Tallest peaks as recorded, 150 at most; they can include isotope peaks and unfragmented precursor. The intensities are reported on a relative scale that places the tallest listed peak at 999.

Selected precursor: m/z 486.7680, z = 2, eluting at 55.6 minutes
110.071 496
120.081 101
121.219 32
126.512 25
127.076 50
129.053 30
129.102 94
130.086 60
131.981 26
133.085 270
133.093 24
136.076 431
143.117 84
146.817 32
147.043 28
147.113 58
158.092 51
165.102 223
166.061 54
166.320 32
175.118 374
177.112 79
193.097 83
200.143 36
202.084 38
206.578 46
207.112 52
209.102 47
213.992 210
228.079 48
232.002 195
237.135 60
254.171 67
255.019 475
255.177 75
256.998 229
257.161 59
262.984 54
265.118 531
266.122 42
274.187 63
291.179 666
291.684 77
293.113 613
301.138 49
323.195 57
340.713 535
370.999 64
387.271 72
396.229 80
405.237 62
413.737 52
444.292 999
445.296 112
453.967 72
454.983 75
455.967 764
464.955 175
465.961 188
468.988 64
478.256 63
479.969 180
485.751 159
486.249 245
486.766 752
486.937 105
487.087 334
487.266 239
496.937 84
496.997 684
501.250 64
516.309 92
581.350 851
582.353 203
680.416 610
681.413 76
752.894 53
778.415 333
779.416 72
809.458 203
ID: YEVHGIVR
Estimated confidence: near certain
Precursor mass error: +2.7 ppm | Protein: GDP-mannose 4,6 dehydratase (GMDS, O60547) | Protein positions: 48-55 | Protein's organism: Homo sapiens | Residues whose order the peaks leave open: none
Peak assignments: y(1) = 175.118, y(2) = 274.187, y(3) = 387.271, y(4) = 444.292, y(5) = 581.350, y(5)²⁺ = 291.179, y(6) = 680.416, y(6)²⁺ = 340.713, y(7) = 809.458, y(7)²⁺ = 405.237, b(2) = 293.113, y(1)-NH3 = 158.092, y(2)-NH3 = 257.161, y(7)-H2O²⁺ = 396.229, a(2) = 265.118, prec-NH3²⁺ = 478.256, prec²⁺ = 486.766, int VH = 237.135, immonium H = 110.071, immonium Y = 136.076, a(2) 13C = 266.122, y(5)²⁺ 13C = 291.684, y(4) 13C = 445.296, prec²⁺ 13C = 487.266, y(5) 13C = 582.353

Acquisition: Organism of origin: Homo sapiens. The peptide ions were fragmented by HCD.